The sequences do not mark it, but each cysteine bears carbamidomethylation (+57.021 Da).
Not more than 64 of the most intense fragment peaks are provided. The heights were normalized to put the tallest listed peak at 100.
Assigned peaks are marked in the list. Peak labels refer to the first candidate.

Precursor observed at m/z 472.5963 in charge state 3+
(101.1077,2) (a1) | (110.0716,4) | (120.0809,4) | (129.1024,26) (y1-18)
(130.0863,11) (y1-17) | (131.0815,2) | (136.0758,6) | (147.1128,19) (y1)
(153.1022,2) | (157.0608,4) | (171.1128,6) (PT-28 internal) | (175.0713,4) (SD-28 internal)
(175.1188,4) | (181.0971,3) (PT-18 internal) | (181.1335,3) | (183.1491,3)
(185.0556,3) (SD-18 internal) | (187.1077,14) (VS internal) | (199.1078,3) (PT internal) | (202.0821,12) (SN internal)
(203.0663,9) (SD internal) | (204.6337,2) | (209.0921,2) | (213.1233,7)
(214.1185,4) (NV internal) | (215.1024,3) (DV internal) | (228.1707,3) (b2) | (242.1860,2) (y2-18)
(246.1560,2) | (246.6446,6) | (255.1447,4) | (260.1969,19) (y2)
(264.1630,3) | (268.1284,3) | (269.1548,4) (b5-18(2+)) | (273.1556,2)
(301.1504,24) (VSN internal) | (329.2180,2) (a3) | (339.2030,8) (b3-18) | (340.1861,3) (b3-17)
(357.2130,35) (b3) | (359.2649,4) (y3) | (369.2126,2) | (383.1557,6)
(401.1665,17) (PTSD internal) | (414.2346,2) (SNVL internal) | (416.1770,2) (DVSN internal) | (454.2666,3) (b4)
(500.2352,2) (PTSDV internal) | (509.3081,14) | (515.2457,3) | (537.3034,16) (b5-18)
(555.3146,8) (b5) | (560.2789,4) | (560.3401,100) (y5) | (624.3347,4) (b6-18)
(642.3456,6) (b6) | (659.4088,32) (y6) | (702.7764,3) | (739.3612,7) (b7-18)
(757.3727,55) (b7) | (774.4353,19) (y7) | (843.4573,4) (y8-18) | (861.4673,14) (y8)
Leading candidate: KVEPTSDVSNVLK
Estimated confidence: very strong
Alternative assignments: none
Elemental formula: C61H106N16O22 | Calculated monoisotopic mass: 1414.7668 Da | Error: +0.2 ppm | Explained intensity: 84% | Backbone bonds with an ion: 10 of 12 | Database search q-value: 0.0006 | Observed mass: 1414.767 Da

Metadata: The material is from Nicotiana benthamiana. Formaldehyde-fixed leaves; FANS then FAPS of CoilinA-GFP particles, ultracentrifugation; or TurboID biotin labelling with streptavidin enrichment. SDS-PAGE in-gel digestion, C18 StageTips; nanoLC-MS/MS on Exploris 480 (top20 HCD) or Q Exactive HF (top7). Experimental condition: material: leaf; extract: streptavidin-enriched biotinylated proteins; treatment: biotin labelling; method: Q Exactive HF, top7; pooled peak list. The digest was prepared with trypsin. Charge deconvolution was applied to those fragments whose charge was readable.